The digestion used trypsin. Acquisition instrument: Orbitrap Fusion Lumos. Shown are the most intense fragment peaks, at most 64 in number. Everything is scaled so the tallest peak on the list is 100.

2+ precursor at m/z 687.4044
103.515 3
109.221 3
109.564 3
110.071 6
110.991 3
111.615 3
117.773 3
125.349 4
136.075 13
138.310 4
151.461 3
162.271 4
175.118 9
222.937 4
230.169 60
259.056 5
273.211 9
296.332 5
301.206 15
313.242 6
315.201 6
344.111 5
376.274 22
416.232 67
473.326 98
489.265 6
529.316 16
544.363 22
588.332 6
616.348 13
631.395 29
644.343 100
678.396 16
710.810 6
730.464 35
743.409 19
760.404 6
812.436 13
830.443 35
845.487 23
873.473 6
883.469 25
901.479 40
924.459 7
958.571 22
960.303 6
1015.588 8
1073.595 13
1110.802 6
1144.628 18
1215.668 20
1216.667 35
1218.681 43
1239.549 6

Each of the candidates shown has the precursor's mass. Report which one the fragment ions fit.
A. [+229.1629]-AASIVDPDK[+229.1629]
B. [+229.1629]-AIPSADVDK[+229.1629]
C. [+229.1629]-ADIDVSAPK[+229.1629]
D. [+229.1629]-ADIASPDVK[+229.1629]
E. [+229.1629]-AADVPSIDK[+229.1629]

(C)
How many b and y ions match? 3 for A, 3 for B, 15 for C, 7 for D and 3 for E.

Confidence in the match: firm
Matched peaks:
376.274	y1
473.326	y2
544.363	y3
631.395	y4
730.464	y5
845.487	y6
958.571	y7
1073.595	y8
301.206	b1
416.232	b2
529.316	b3
644.343	b4
743.409	b5
830.443	b6
901.479	b7
812.436	b6-H2O
883.469	b7-H2O
273.211	a1
616.348	a4
678.396	p-H2O^2+
230.169	tag ion